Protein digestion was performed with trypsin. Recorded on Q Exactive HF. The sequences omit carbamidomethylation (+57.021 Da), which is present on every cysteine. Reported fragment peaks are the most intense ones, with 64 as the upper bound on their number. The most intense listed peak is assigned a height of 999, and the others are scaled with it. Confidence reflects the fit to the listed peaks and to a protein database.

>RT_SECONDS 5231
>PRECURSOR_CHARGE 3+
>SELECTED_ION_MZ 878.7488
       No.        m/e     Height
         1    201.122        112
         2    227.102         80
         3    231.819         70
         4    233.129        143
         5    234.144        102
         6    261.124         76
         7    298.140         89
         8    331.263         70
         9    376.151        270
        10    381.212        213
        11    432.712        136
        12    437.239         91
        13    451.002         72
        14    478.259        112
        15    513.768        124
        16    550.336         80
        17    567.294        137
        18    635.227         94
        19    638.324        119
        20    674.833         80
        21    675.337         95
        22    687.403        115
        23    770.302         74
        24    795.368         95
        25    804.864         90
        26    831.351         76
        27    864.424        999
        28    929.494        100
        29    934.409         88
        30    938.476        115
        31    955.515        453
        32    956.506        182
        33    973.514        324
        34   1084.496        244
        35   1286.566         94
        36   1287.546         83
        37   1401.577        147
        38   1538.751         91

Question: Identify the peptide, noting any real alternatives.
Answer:
1. TVVHLHGGATPYDSDGYPEAWFSK: 99%

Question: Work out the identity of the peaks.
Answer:
864.424 y(7)
955.515 b(10)-H2O
973.514 b(10)
376.151 int(PYD)
1084.496 y(9)
381.212 y(3)
1401.577 y(12)
233.129 int(PY-CO)
567.294 y(4)
432.712 y(7)(2+)
638.324 y(5)
687.403 b(6)
478.259 b(10)-H2O(2+)
201.122 b(2)
234.144 y(2)
675.337 b(13)(2+) iso1
795.368 b(16)-H2O(2+)
635.227 int(PYDSDG)
1286.566 y(11)
298.140 int(PEA)
227.102 int(PE)
550.336 b(5)
674.833 b(13)(2+)
261.124 int(PY)
831.351 y(14)(2+)

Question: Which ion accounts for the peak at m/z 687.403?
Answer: The identity of the m/z 687.403 peak is b(6): the first 6 residues (TVVHLH), charge 1+.

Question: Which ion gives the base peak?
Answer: That's y(7) at m/z 864.424, in other words the last 7 residues (PEAWFSK), charge 1+.

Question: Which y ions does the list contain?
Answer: y2, y3, y4, y5, y7, y9, y11, y12 and y14.

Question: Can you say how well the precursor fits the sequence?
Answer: Computed m/z 878.7468, giving +2.2 ppm error.